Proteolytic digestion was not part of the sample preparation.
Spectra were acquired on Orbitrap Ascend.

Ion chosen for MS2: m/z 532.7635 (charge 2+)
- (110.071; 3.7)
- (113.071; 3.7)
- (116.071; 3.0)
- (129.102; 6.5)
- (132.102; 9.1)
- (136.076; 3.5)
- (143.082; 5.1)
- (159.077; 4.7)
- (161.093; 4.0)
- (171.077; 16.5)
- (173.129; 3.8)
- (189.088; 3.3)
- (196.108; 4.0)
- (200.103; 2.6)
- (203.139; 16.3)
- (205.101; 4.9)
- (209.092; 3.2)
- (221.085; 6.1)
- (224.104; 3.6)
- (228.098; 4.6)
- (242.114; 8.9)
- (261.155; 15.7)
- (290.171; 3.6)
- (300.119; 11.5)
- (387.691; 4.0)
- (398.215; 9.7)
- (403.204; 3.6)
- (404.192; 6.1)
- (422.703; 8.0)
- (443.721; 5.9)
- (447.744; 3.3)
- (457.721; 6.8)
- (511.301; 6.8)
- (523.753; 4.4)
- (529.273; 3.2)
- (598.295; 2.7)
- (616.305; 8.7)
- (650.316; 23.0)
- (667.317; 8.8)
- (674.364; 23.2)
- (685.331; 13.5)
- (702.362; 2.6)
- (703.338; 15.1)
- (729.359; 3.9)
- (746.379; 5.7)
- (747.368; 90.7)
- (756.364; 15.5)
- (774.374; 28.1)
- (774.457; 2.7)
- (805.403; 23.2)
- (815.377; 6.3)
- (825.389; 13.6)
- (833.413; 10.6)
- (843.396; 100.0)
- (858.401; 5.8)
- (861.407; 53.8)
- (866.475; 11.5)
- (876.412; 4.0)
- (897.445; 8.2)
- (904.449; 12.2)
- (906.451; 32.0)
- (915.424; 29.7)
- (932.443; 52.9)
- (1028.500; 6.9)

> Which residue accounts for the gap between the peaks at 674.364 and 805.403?
With a residue mass of 131.040, methionine (M) matches the gap of 131.039.

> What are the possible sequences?
GTTMYIHNK
How sure: near certain
Other contenders: none in contention

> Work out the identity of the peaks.
261.155 y2, 398.215 y3, 511.301 y4, 674.364 y5, 805.403 y6, 403.204 y6^2+, 906.451 y7, 159.077 b2, 667.317 b6, 129.102 y1-H2O, 242.114 b3-H2O, 523.753 prec-H2O^2+, 110.071 imm(H), 136.076 imm(Y)

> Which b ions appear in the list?
b2 and b6.

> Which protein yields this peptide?
Transmembrane protein 181 (TMEM181, Q9P2C4), residues 107 to 115.